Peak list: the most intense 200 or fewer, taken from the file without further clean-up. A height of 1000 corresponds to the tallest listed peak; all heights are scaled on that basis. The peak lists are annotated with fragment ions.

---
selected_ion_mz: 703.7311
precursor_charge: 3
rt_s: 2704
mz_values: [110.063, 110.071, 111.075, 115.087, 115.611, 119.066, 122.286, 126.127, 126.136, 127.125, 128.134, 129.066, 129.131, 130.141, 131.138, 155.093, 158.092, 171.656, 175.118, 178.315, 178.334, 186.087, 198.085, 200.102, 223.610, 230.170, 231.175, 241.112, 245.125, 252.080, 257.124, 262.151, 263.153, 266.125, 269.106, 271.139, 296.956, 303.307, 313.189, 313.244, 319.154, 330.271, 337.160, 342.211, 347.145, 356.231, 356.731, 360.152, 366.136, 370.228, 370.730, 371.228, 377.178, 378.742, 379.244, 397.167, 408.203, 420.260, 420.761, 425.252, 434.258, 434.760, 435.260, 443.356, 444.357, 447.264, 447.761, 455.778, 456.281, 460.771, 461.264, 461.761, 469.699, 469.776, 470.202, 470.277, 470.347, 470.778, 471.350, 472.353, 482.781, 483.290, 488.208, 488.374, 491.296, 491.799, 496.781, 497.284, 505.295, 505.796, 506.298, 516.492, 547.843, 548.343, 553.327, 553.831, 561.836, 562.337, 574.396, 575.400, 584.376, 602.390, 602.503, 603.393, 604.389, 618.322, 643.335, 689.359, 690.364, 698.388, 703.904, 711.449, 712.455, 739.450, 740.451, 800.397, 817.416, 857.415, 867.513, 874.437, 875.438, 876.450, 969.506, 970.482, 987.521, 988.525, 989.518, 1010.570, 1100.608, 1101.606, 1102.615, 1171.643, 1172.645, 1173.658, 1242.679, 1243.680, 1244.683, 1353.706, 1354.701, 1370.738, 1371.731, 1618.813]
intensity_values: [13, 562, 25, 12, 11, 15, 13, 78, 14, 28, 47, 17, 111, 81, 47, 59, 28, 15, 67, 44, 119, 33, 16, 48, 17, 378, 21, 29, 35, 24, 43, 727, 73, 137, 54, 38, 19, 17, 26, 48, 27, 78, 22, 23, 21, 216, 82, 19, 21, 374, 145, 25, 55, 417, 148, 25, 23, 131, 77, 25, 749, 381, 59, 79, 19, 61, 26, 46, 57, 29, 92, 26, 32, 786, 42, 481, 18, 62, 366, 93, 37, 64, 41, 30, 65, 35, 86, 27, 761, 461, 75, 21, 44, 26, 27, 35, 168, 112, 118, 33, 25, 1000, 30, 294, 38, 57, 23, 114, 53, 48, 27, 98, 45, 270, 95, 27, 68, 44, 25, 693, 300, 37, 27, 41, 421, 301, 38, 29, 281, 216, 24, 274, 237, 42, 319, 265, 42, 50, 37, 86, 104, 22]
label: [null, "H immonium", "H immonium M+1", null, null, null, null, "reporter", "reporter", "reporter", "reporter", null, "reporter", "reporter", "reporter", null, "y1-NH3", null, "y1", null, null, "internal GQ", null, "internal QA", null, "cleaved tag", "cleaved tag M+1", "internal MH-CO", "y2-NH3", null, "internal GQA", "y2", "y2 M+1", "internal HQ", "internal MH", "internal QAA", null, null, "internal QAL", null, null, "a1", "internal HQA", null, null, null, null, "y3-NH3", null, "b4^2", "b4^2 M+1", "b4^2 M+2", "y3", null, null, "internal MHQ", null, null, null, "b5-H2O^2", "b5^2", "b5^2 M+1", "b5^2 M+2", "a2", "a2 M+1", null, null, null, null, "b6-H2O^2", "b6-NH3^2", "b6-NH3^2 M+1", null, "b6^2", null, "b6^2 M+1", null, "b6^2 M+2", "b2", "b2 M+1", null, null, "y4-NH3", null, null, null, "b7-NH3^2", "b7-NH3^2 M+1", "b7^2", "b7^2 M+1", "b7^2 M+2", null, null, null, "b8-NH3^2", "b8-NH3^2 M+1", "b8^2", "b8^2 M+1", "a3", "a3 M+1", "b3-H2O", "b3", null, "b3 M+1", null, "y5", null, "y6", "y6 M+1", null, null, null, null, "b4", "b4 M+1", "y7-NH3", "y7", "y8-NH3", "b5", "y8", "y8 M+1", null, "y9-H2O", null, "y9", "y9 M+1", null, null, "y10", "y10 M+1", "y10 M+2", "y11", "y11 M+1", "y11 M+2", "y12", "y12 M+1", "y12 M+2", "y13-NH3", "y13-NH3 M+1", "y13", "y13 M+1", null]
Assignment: [+229.1629]-KLMHQAALLGQALQDSR
Confidence: 0.98
Could also be: -
Formula: C88[13C]4H158N27[15N]O26S
Bond coverage: 14 of 16
Protein match: Thioredoxin reductase 1, cytoplasmic (TXNRD1, Q16881)
Observed mass: 2108.171 Da
Order taken from the database: K1-L2, L13-Q14

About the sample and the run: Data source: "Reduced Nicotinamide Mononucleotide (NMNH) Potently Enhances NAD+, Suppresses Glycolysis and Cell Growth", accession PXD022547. Species of origin: Homo sapiens. Conditions of this sample: material: cultured cells. Protease: trypsin. How were the spectra acquired? On Orbitrap Fusion Lumos, using HCD.